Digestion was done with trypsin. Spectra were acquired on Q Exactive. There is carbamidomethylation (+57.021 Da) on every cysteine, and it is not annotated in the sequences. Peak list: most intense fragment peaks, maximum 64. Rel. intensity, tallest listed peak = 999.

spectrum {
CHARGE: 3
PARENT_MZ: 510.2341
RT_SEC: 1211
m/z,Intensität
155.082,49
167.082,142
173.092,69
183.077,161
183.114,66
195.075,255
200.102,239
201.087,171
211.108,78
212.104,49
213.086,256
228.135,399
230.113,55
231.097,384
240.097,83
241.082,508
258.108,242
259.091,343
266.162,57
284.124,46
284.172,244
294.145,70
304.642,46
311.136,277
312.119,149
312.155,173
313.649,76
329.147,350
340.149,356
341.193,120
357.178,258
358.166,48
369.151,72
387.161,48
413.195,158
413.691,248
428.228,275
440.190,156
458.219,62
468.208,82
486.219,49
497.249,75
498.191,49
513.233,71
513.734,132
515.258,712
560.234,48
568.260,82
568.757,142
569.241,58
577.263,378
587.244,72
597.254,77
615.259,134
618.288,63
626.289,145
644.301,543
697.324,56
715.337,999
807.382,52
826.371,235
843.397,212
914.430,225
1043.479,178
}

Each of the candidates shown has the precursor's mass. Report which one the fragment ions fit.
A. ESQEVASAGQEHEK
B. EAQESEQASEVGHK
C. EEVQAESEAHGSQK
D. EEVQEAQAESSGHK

Answer: D

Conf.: 99%
Fragment ions: internal-EA-CO at 173.092, internal-EA-H2O at 183.077, internal-AQ at 200.102, internal-EA at 201.087, internal-VQ at 228.135, internal-QE-CO at 230.113, a2 at 231.097, internal-QE-H2O at 240.097, b2-H2O at 241.082, internal-QE at 258.108, b2 at 259.091, y2-H2O at 266.162, y2 at 284.172, internal-QEA-H2O at 311.136, y6-H2O^2 at 313.649, internal-QEA at 329.147, b3-H2O at 340.149, y3 at 341.193, internal-EVQ at 357.178, b3 at 358.166, internal-SSGH at 369.151, y8-H2O^2 at 413.195, y8-NH3^2 at 413.691, y4 at 428.228, b4-H2O at 468.208, b4 at 486.219, y5-H2O at 497.249, y10-H2O^2 at 513.233, y10-NH3^2 at 513.734, y5 at 515.258, y11-H2O^2 at 577.263, b5-H2O at 597.254, b5 at 615.259, y6-H2O at 626.289, y6 at 644.301, y7-H2O at 697.324, y7 at 715.337, y8-NH3 at 826.371, y8 at 843.397, y9 at 914.430, y10 at 1043.479